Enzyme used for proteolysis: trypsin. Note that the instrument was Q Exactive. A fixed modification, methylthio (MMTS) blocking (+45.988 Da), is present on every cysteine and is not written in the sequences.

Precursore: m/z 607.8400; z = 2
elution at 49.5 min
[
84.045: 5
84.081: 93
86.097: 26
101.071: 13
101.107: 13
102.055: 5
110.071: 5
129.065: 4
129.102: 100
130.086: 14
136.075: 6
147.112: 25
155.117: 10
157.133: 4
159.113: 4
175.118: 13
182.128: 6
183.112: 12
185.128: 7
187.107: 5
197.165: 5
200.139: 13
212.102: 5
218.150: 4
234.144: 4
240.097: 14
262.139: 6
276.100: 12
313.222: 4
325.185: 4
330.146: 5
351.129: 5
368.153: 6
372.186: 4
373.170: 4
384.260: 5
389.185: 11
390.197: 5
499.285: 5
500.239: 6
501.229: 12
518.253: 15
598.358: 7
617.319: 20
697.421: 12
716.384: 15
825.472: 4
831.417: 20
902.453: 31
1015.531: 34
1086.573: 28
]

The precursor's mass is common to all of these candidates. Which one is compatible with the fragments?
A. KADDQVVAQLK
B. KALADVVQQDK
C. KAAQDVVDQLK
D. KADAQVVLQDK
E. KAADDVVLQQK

Answer: B
Matched b and y fragment ions: 4 for A, 17 for B, 4 for C, 7 for D and 5 for E.

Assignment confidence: 99%
Fragment assignments:
Imm-Q-NH3 84.045
Imm-K-NH3 84.081
Imm-L/I 86.097
Imm-Q 101.071
a1+ 101.107
y1-H2O+ 129.102
y1-NH3+ 130.086
y1+ 147.112
AL-CO internal 157.133
b2-H2O+ 182.128
b2-NH3+ 183.112
AL internal 185.128
b2+ 200.139
y2+ 262.139
b3+ 313.222
y3-H2O+ 372.186
y3-NH3+ 373.170
b4+ 384.260
y3+ 390.197
b5+ 499.285
y4-H2O+ 500.239
y4-NH3+ 501.229
y4+ 518.253
b6+ 598.358
y5+ 617.319
b7+ 697.421
y6+ 716.384
b8+ 825.472
y7+ 831.417
y8+ 902.453
y9+ 1015.531
y10+ 1086.573